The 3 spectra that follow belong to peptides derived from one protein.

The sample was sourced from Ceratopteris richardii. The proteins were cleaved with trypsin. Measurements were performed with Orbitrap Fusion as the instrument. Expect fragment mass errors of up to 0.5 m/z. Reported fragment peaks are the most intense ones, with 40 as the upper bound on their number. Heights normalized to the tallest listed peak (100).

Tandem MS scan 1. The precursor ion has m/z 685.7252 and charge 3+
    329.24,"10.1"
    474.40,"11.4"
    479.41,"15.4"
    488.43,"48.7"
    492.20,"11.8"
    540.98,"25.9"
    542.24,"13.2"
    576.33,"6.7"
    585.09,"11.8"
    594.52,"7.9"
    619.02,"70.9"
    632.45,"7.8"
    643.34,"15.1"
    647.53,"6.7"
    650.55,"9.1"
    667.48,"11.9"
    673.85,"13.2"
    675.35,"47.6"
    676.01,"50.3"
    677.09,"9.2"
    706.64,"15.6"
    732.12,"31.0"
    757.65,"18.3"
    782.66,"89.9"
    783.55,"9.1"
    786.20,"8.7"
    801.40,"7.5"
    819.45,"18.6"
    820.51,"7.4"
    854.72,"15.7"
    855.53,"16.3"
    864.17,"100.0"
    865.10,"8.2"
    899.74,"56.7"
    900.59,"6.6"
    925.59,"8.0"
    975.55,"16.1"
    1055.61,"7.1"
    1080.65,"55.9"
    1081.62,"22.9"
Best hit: SGLAYTILRPGGLLTGPPSGK
ID confidence: 99%
Annotated peaks:
864.17	y17^2
782.66	y16^2
619.02	y13^2
899.74	y18^2
1080.65	y12
488.43	b9^2 or y15^3
675.35	y14^2
732.12	y15^2
540.98	y12^2
1081.62	y12 isotope
819.45	b8
757.65	b15^2
975.55	b9
643.34	y7
542.24	y6
492.20	b5
329.24	b4
650.55	b13^2
786.20	b16^2
801.40	b8-18
820.51	b8 isotope
1055.61	b10-17

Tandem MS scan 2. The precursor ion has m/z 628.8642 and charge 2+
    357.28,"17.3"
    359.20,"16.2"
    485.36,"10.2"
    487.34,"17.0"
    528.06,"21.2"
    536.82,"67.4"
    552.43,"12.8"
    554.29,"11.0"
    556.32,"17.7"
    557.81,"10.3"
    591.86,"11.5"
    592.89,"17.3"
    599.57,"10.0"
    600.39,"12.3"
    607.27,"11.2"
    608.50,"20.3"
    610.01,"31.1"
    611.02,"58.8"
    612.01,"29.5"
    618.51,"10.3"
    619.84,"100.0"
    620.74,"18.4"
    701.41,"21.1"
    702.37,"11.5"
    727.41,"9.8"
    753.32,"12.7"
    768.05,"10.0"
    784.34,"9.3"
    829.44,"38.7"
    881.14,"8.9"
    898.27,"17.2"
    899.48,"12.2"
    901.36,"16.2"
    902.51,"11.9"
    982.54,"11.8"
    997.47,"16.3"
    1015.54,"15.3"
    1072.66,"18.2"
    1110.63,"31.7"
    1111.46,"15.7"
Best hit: AINEQTLQVLK
ID confidence: 99%
Annotated peaks:
619.84	prec-18^2
536.82	y9^2
829.44	y7
1110.63	b10
701.41	y6
1072.66	y9
556.32	b5
487.34	y4
997.47	b9
359.20	y3
1111.46	b10 isotope
753.32	b7-17
600.39	y5
702.37	y6 isotope

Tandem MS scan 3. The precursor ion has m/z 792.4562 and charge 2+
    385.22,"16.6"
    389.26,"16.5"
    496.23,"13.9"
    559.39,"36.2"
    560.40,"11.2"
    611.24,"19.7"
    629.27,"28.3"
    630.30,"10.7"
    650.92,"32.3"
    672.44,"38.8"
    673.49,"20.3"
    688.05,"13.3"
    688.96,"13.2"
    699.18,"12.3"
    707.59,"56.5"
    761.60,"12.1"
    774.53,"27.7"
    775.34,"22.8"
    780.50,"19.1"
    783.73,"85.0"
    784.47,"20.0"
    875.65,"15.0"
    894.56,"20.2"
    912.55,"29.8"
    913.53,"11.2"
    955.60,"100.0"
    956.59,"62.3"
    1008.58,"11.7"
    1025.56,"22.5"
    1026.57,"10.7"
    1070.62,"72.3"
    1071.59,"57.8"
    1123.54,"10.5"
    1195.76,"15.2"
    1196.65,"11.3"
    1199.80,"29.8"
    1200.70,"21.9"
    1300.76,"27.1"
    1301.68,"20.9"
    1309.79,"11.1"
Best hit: GILTEDPSVLGLITR
ID confidence: 99%
Annotated peaks:
955.60	y9
783.73	prec-18^2
1070.62	y10
956.59	y9 isotope
1071.59	y10 isotope
707.59	y13^2
672.44	y6
559.39	y5
650.92	y12^2
1199.80	y11
912.55	b9
629.27	b6
1300.76	y12
1025.56	b10
1200.70	y11 isotope
1301.68	y12 isotope
673.49	y6 isotope
894.56	b9-18
611.24	b6-18
385.22	b4
389.26	y3
1195.76	b12
496.23	b5-18
1196.65	b12 isotope
560.40	y5 isotope
913.53	b9 isotope
630.30	b6 isotope
1026.57	b10 isotope

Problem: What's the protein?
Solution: NAD(P)-binding domain-containing protein (KP509_10G087800, A0A8T2U710).

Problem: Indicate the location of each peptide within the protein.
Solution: AINEQTLQVLK (200-210), SGLAYTILRPGGLLTGPPSGK (226-246), GILTEDPSVLGLITR (247-261).

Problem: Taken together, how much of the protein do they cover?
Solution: Residue count: 47 covered of 306 total (15%).